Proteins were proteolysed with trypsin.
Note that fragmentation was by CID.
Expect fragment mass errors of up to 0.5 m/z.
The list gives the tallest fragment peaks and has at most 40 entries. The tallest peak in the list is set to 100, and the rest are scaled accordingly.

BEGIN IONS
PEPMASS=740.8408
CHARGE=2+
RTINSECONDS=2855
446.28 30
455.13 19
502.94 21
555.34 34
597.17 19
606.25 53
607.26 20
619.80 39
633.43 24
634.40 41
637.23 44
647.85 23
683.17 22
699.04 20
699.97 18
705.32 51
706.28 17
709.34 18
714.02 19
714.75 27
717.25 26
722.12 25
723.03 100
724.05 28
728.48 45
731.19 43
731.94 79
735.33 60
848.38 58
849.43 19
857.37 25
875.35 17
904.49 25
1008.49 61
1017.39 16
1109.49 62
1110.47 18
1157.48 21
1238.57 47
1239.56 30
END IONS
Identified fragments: 446.28 = y4, 606.25 = y5 +C[+57.0215], 735.33 = y6 +E, 848.38 = y7 +I, 1008.49 = y8 +C[+57.0215], 1109.49 = y9 +T, 555.34 = y9^2+, 1238.57 = y10 +E, 619.80 = y10^2+, 875.35 = b7, 717.25 = y6-H2O, 455.13 = b4-H2O, 857.37 = b7-H2O, 1017.39 = b8-H2O, 731.94 = p-H2O^2+, 607.26 = y5 isotope, 849.43 = y7 isotope, 1110.47 = y9 isotope, 1239.56 = y10 isotope
Ranked matches:
1) EIETC[+57.0215]IEC[+57.0215]SALR - very strong, 99%
Mods: carbamidomethylation on C5 and carbamidomethylation on C8
Elemental formula: C59H101N17O23S2